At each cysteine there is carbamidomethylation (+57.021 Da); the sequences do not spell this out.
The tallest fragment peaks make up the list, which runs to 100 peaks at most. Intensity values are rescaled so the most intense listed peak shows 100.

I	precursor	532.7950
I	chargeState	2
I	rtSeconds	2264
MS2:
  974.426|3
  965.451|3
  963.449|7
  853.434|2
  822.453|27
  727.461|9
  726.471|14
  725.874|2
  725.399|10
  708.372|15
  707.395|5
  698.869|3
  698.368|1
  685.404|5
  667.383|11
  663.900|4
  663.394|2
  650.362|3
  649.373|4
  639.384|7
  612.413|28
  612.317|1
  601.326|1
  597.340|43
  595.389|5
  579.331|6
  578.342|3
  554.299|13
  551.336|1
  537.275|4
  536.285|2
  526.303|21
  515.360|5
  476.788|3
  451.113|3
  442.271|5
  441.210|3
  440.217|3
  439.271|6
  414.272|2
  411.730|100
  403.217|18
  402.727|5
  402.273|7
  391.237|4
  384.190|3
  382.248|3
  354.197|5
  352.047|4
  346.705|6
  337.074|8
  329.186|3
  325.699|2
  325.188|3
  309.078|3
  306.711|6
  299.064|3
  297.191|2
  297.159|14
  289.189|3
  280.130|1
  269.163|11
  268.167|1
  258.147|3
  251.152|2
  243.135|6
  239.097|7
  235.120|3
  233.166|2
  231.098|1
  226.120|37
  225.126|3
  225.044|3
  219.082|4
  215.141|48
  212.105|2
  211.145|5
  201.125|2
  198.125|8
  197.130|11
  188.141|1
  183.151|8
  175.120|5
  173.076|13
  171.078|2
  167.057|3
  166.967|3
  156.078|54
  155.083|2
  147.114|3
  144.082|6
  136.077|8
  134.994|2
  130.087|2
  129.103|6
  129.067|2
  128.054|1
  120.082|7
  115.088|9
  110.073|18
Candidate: ELPQASGLLH
Probability: 0.99
Chemical formula: C47H77N13O15; Monoisotopic mass: 1063.5662 Da; Matched intensity: 62%; Bonds covered: 8 of 9; Source protein: Amine oxidase [copper-containing] 3 (AOC3, Q16853); Protein positions: 187-196; Taxon: Homo sapiens; Order not fixed by the main ion series: E1-L2
Fragment ions:
110.073  immonium H
156.078  y1
183.151  internal LP-CO
198.125  internal PQ-CO
211.145  internal LP
215.141  a2
225.126  b2-H2O
226.120  internal PQ
243.135  b2
251.152  y2-H2O
258.147  internal SGL
269.163  y2
297.159  internal PQA
329.186  internal ASGL
354.197  y7-H2O^2
382.248  y3
384.190  internal PQAS
402.727  y8-H2O^2
403.217  y8-NH3^2
411.730  y8^2
439.271  y4
441.210  internal PQASG
526.303  y5
554.299  internal PQASGL
579.331  y6-H2O
597.340  y6
707.395  y7-H2O
708.372  y7-NH3
725.399  y7
822.453  y8

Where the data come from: The biological material was derived from Homo sapiens. Which fragmentation method? HCD.